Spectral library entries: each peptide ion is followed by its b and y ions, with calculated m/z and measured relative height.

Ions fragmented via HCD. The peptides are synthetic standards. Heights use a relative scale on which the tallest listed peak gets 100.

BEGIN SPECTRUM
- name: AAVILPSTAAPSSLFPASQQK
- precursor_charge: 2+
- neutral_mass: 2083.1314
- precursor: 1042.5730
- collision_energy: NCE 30
#ProductMz|norm. int.|label
143.08|4|b_2
147.11|1|y_1
242.15|98|b_3
275.17|3|y_2
355.23|100|b_4
403.23|2|y_3
468.32|18|b_5
490.26|9|y_4
561.30|2|y_5
565.37|2|b_6
595.31|3|y_11++
630.83|1|y_12++
658.35|83|y_6
753.45|2|b_8
805.42|21|y_7
808.92|9|y_16++
824.49|2|b_9
865.46|3|y_17++
895.52|2|b_10
918.50|4|y_8
1005.54|5|y_9
1092.57|3|y_10
1189.62|59|y_11
1260.66|17|y_12
1331.70|8|y_13
1432.74|3|y_14
1519.78|3|y_15
1616.83|37|y_16
1729.91|2|y_17
END SPECTRUM

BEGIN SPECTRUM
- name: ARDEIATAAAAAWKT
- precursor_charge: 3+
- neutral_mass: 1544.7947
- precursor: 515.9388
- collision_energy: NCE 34
#ProductMz|norm. int.|label
120.07|27|y_1
228.15|3|b_2
236.61|2|b_4++
248.16|75|y_2
253.14|2|y_4++
288.66|4|y_5++
293.15|3|b_5++
324.18|3|y_6++
328.67|5|b_6++
343.17|6|b_3
359.70|1|y_7++
379.20|26|b_7++
414.71|34|b_8++
434.24|41|y_3
450.23|27|b_9++
472.22|69|b_4
485.75|11|b_10++
505.28|44|y_4
521.27|2|b_11++
576.31|57|y_5
585.30|84|b_5
602.32|2|y_12++
647.35|52|y_6
649.83|2|b_13++
656.34|100|b_6
718.39|42|y_7
757.38|55|b_7
789.43|17|y_8
828.42|72|b_8
890.47|8|y_9
899.46|32|b_9
970.50|10|b_10
1041.53|4|b_11
1112.57|14|b_12
1298.65|4|b_13
END SPECTRUM

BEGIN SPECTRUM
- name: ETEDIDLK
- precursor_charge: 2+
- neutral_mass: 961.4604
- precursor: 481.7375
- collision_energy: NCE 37
#ProductMz|norm. int.|label
147.11|61|y_1
231.10|9|b_2
244.66|1|y_4++
260.20|100|y_2
375.22|50|y_3
475.17|1|b_4
488.31|21|y_4
603.33|28|y_5
732.38|14|y_6
833.43|2|y_7
END SPECTRUM

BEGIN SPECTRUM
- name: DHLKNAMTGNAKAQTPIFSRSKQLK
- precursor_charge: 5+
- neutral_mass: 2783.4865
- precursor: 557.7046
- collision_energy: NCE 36
#ProductMz|norm. int.|label
127.05|3|b_2++
147.11|42|y_1
253.09|100|b_2
260.20|19|y_2
304.66|5|b_5++
340.18|19|b_6++
366.18|31|b_3
388.26|4|y_3
401.91|6|y_10+++
405.70|5|b_7++
423.76|1|y_7++
451.56|1|b_13+++
456.22|3|b_8++
484.73|2|b_9++
494.27|7|b_4
497.30|8|y_8++
541.76|3|b_10++
544.66|4|y_14+++
553.84|5|y_9++
568.34|2|y_15+++
577.27|3|b_11++
602.36|37|y_10++
603.38|10|y_5
606.35|6|y_16+++
608.32|5|b_5
625.36|17|y_17+++
652.89|14|y_11++
659.04|32|y_18+++
679.35|10|b_6
702.72|6|y_19+++
716.92|6|y_12++
726.40|4|y_20+++
752.44|22|y_13++
764.41|2|y_21+++
791.39|1|b_15++
810.39|2|b_7
816.48|10|y_14++
846.52|2|y_7
852.00|3|y_15++
909.02|1|y_16++
937.53|2|y_17++
988.06|2|y_18++
993.58|6|y_8
1106.67|1|y_9
1203.72|1|y_10
END SPECTRUM

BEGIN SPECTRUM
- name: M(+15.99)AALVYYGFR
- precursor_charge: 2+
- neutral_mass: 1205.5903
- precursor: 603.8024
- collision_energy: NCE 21
#ProductMz|norm. int.|label
175.12|3|y_1
219.08|78|b_2
290.12|57|b_3
322.19|3|y_2
379.21|16|y_3
403.20|52|b_4
494.77|1|y_8++
502.27|44|b_5
542.27|22|y_4
665.33|11|b_6
705.34|100|y_5
804.40|98|y_6
828.40|7|b_7
885.42|2|b_8
917.49|89|y_7
988.53|59|y_8
1032.49|1|b_9
1059.56|7|y_9
END SPECTRUM

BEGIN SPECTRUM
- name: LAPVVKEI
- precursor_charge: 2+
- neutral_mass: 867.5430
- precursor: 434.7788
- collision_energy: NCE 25
#ProductMz|norm. int.|label
132.10|1|y_1
185.13|7|b_2
261.14|1|y_2
282.18|1|b_3
294.19|1|y_5++
342.72|100|y_6++
369.23|1|b_7++
378.24|2|y_7++
381.25|1|b_4
389.24|3|y_3
480.32|1|b_5
488.31|8|y_4
587.38|4|y_5
684.43|16|y_6
737.46|1|b_7
755.47|1|y_7
END SPECTRUM

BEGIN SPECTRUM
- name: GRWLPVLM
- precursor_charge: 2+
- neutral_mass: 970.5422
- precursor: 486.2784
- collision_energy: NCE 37
#ProductMz|norm. int.|label
150.06|64|y_1
214.13|13|b_2
257.15|1|b_4++
263.14|31|y_2
305.68|22|b_5++
355.21|2|b_6++
400.21|11|b_3
459.26|1|y_4
513.29|58|b_4
610.35|13|b_5
709.41|100|b_6
822.50|18|b_7
END SPECTRUM

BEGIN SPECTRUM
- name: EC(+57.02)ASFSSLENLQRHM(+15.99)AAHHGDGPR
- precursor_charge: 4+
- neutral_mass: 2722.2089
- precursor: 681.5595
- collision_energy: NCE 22
#ProductMz|norm. int.|label
272.17|1|y_2
290.08|6|b_2
319.65|1|y_6++
329.19|2|y_3
361.12|2|b_3
388.18|1|y_7++
448.15|1|b_4
501.24|1|y_5
532.74|1|y_10++
571.61|1|y_15+++
614.62|2|y_16+++
638.30|1|y_6
652.32|2|y_17+++
681.33|100|y_18+++
710.34|21|y_19+++
759.36|12|y_20+++
788.37|15|y_21+++
799.01|1|b_21+++
812.05|18|y_22+++
865.40|1|y_23+++
END SPECTRUM

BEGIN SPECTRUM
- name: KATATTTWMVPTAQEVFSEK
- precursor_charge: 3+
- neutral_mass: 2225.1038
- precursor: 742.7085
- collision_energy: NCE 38
#ProductMz|norm. int.|label
147.11|100|y_1
200.14|12|b_2
363.19|44|y_3
473.27|14|b_5
510.26|89|y_4
568.29|25|y_10++
609.32|54|y_5
675.37|92|b_7
738.37|46|y_6
861.45|79|b_8
937.46|47|y_8
992.49|71|b_9
1038.51|27|y_9
1135.56|100|y_10
END SPECTRUM